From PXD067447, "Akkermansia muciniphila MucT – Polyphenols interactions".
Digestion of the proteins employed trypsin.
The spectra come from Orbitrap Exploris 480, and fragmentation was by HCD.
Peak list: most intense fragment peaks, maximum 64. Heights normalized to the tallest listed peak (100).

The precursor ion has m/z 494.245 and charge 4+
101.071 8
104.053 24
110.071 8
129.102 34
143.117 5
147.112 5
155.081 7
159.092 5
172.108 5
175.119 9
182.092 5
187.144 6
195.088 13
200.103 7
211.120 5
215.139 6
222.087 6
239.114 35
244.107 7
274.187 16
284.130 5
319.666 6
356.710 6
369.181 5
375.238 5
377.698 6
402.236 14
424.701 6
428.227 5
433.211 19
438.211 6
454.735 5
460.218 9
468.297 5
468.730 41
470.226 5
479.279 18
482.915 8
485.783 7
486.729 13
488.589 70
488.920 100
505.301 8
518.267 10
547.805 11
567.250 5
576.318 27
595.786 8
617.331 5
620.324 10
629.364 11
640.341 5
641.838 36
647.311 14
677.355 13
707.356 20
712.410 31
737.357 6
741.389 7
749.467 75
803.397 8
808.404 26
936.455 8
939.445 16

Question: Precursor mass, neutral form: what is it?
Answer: A neutral mass of 1972.951 Da follows from (m/z − 1.00728) × 4.

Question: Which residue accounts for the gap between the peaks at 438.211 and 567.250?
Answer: The spacing comes out at 129.039. That corresponds to glutamate (E), residue mass 129.043.

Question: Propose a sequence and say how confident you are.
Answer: DKGHEVAQAVMTSDTKEK (confidence 99%)

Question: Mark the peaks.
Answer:
101.071: imm. Q
104.053: imm. M
110.071: imm. H
129.102: y1-H2O
147.112: y1
284.130: b5²⁺
369.181: b7²⁺
424.701: b8-NH3²⁺
433.211: b8²⁺
438.211: b4
460.218: b9-NH3²⁺
468.730: b9²⁺
470.226: y8²⁺
505.301: y4
518.267: b10²⁺
567.250: b5
620.324: y5
707.356: y6
737.357: b7
808.404: y7
936.455: b9
939.445: y8

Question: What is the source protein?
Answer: Arginine biosynthesis bifunctional protein ArgJ (argJ, B2UKZ7), residues 146 to 163.